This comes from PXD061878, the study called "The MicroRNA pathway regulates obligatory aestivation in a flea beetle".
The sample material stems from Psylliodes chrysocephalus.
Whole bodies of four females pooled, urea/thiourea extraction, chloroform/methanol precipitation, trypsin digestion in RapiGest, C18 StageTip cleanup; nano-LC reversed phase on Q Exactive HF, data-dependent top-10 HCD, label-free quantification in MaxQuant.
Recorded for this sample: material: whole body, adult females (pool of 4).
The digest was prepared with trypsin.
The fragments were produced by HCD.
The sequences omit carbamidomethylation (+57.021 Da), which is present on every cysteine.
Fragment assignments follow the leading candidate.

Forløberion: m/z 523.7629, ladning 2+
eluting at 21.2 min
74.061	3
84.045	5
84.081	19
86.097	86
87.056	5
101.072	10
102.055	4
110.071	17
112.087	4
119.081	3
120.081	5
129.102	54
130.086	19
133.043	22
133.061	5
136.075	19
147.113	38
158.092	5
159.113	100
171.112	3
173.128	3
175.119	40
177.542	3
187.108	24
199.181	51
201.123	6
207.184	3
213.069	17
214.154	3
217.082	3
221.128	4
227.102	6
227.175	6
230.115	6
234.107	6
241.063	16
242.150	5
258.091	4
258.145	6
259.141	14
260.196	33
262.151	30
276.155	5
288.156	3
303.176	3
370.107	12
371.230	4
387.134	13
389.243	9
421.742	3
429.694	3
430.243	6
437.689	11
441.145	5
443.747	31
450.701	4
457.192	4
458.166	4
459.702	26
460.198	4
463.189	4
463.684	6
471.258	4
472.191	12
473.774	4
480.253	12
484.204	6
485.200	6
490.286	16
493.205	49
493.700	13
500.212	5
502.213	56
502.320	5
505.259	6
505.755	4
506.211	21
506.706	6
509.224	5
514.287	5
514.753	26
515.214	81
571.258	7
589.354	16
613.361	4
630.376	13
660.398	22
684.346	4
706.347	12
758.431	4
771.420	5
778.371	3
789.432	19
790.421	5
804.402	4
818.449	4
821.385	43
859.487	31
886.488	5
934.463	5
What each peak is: 74.06 (Imm-T), 84.05 (Imm-E-18), 84.08 (Imm-K-17), 86.10 (Imm-L/I), 102.06 (Imm-E), 129.10 (y1-18), 130.09 (y1-17), 133.04 (a1), 147.11 (y1), 258.09 (b2), 260.20 (y2), 371.23 (y3-18), 387.13 (b3), 389.24 (y3), 443.75 (y8^2+), 458.17 (b4), 490.29 (y4), 514.75 (precursor-18^2+), 589.35 (y5), 660.40 (y6), 771.42 (y7-18), 789.43 (y7), 886.49 (y8)
ID: CPEAVTELK, secure
Modifications: only the fixed ones
Calculated mass: 1045.5114 Da
Precursor error: -0.1 ppm
Explained intensity: 32%
Bond coverage: 8 of 8
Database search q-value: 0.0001
Protein: Piwi (PSYICH_LOCUS14431, A0A9P0D8T4)
Position in protein: 469-477
Measured neutral mass: 1045.511 Da